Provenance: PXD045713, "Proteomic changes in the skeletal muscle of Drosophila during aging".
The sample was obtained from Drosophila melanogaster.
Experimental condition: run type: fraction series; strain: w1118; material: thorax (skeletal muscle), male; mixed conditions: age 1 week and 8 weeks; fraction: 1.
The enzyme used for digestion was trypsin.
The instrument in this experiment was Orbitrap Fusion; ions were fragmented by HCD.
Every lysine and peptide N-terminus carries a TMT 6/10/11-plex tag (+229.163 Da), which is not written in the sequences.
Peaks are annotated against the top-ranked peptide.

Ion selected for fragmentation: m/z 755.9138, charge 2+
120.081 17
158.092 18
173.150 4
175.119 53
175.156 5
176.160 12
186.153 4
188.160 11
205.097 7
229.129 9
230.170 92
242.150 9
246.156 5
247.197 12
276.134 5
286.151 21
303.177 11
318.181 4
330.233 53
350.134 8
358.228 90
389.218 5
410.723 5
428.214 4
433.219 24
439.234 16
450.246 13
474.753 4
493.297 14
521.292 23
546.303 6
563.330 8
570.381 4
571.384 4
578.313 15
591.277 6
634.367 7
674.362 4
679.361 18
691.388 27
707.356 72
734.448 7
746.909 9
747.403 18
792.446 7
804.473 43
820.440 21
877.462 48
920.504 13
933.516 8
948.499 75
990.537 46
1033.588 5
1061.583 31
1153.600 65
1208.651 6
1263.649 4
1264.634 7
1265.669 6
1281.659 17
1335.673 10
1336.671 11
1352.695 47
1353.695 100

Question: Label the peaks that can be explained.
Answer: {"175.119": "y1", "246.156": "y2", "303.177": "y3", "450.246": "y4", "563.330": "y5", "634.367": "y6", "691.388": "y7", "804.473": "y8", "933.516": "y9", "990.537": "y10", "1153.600": "y11", "358.228": "b1", "521.292": "b2", "578.313": "b3", "707.356": "b4", "820.440": "b5", "877.462": "b6", "948.499": "b7", "1061.583": "b8", "1208.651": "b9", "1265.669": "b10", "158.092": "y1-17", "229.129": "y2-17", "286.151": "y3-17", "433.219": "y4-17", "546.303": "y5-17", "674.362": "y7-17", "330.233": "a1", "493.297": "a2", "679.361": "a4", "792.446": "a5", "920.504": "a7", "1033.588": "a8", "746.909": "precursor-18^2+", "747.403": "precursor-17^2+", "205.097": "internal FG", "242.150": "internal IGA", "276.134": "internal FGA", "318.181": "internal LFG", "350.134": "internal YGE", "389.218": "internal GALF", "120.081": "imm(F)", "230.170": "intact tag"}

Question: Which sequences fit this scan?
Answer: QYGEIGALFGAR
Confidence: 0.99
Runners-up: -

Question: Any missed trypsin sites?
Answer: Zero missed sites.